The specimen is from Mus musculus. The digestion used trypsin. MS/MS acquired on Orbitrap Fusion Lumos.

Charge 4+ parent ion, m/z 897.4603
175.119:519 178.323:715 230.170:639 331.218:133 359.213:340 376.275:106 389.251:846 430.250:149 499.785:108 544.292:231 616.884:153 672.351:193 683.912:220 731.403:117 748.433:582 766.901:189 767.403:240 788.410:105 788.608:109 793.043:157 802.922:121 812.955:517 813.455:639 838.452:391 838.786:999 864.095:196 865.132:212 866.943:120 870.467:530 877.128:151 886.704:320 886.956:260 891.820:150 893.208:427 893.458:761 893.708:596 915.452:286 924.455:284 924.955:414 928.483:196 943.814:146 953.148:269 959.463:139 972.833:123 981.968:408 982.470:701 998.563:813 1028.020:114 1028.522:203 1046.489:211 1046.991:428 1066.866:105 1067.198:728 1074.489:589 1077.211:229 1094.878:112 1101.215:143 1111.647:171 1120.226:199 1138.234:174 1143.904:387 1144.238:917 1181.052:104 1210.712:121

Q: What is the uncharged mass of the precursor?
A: Evaluating 4 × (m/z − 1.00728) gives 3585.812 Da.

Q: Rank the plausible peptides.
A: [+229.1629]-EANQGTEDTK[+229.1629]AEDDEERVLPGILNDTLR, probability 0.99

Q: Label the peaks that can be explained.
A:
838.786 → y20 3+ iso1
389.251 → y3
998.563 → y9
893.458 → precursor-NH3 4+ iso1
982.470 → b14 2+ iso1
230.170 → whole tag
813.455 → y14 2+ iso1
893.708 → precursor-NH3 4+ iso2
1074.489 → b8
748.433 → y13 2+
870.467 → y15 2+
175.119 → y1
812.955 → y14 2+
1046.991 → b15 2+ iso1
893.208 → precursor-NH3 4+
924.955 → b13 2+ iso1
981.968 → b14 2+
838.452 → y20 3+
359.213 → b1
915.452 → b13-H2O 2+
924.455 → b13 2+
767.403 → b10 2+ iso1
544.292 → b3
683.912 → y12 2+
1046.489 → b15 2+
1028.522 → b24 3+
672.351 → b4
766.901 → b10 2+
1138.234 → b27 3+
1111.647 → y10
793.043 → b17 3+
430.250 → b2
959.463 → b7
331.218 → a1
1210.712 → y11
866.943 → b12 2+
731.403 → y6
1028.020 → y18 2+
499.785 → y9 2+
1066.866 → b25 3+

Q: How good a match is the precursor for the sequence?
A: The expected m/z is 897.4614, making the error -1.2 ppm.

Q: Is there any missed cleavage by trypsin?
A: Number missed: 2, directly after K10 and R17.

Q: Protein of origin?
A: Kelch-like protein 40 (Klhl40, Q9D783), residues 284 to 311.

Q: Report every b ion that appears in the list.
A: b1, b2, b3, b4, b7, b8, b10, b12, b13, b14, b15, b17, b24, b25 and b27.